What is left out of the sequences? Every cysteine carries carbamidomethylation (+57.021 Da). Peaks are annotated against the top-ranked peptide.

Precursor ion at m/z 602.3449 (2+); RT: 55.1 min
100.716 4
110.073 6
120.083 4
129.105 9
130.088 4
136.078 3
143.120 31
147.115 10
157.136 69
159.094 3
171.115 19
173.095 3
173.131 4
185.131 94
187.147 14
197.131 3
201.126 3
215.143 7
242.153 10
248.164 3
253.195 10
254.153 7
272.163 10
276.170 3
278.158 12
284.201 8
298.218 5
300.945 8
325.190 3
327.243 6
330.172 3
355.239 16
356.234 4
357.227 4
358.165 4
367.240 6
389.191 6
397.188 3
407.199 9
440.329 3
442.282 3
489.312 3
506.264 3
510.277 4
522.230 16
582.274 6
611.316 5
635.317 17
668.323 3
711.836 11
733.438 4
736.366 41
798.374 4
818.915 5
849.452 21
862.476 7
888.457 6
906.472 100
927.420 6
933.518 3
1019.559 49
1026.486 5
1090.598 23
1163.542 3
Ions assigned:
y1-H2O	129.11
y1-NH3	130.09
int(IG-CO)	143.12
y1	147.12
a2	157.14
int(IG)	171.12
b2	185.13
int(LT-CO)	187.15
int(LT-H2O)	197.13
int(LT)	215.14
int(AIG)	242.15
int(GLT-H2O)	254.15
int(GLT)	272.16
y2	278.16
int(IGL)	284.20
b3	298.22
a4	327.24
int(TLD)	330.17
b4	355.24
int(LDE)	358.17
y3-H2O	389.19
y3	407.20
y4	522.23
y5	635.32
y6	736.37
y7	849.45
y8-H2O	888.46
y8	906.47
y9	1019.56
y10	1090.60
Match: IAIGLTLDEMK
Confidence: very strong, 99%
Modified residues: none
Elemental formula: C53H94N12O17S
Matched intensity: 81%
Backbone bonds with an ion: 10 of 10
Observed mass: 1202.675 Da

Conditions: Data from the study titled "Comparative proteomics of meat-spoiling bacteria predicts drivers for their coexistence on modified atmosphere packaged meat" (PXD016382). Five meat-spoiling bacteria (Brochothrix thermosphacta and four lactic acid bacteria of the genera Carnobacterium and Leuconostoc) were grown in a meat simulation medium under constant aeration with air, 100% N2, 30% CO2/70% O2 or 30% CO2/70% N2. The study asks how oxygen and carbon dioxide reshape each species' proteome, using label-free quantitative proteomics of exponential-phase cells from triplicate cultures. Recorded for this sample: material: bacterial cells; medium: meat simulation medium; time: exponential growth phase. Protein cleavage by trypsin. Instrument = Q Exactive HF-X; fragmentation = HCD.